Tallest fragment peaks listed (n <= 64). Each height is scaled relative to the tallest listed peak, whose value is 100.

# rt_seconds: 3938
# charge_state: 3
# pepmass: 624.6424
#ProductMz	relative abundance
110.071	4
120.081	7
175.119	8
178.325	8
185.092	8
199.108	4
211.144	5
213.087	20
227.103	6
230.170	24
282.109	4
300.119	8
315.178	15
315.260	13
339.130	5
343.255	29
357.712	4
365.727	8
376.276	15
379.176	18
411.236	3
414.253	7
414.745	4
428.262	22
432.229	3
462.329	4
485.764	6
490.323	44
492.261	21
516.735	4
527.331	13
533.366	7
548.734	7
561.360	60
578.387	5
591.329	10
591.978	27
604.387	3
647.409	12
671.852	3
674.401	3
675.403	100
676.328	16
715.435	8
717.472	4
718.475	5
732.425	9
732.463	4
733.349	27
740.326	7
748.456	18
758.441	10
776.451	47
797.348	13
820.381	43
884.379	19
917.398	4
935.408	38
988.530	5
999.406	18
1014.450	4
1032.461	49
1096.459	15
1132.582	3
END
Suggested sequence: (tmt)-IFANTPDSGC(mmts)VLGM(ox)R
Assignment confidence: high, 90%
PTMs: a TMT 6/10/11-plex tag on the N-terminus, methylthio (MMTS) blocking on C10 and oxidation on M14; Calculated monoisotopic mass: 1870.8943 Da; Share of listed intensity explained: 83%; Bonds covered: 13 of 14; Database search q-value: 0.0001; Protein match: ATP-dependent 6-phosphofructokinase, muscle type (Pfkm, P47857); Protein positions: 700-714; Observed mass: 1870.905 Da; Stretches of unproven order: G13-M14
Identified fragments: {"120.081": "immonium F", "175.119": "y1", "185.092": "PD-CO internal", "199.108": "TP internal", "213.087": "PD internal", "230.170": "intact tag", "282.109": "PDS-H2O internal", "300.119": "PDS internal", "315.178": "y3-CH4SO", "315.260": "a1", "343.255": "b1", "379.176": "y3", "428.262": "y4-CH4SO", "462.329": "a2", "490.323": "b2", "492.261": "y4", "516.735": "y10-CH4SO 2+", "527.331": "y5-CH4SO", "533.366": "a3", "548.734": "y10 2+", "561.360": "b3", "591.329": "y5", "647.409": "a4", "675.403": "b4", "676.328": "y6-CH4SO", "733.349": "y7-CH4SO", "740.326": "y6", "748.456": "a5", "758.441": "b5-H2O", "776.451": "b5", "797.348": "y7", "820.381": "y8-CH4SO", "884.379": "y8", "935.408": "y9-CH4SO", "988.530": "b7", "999.406": "y9", "1032.461": "y10-CH4SO", "1096.459": "y10", "1132.582": "b9"}

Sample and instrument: Material from Mus musculus was analysed. Enzyme used for proteolysis: trypsin. Instrument = Orbitrap Fusion Lumos.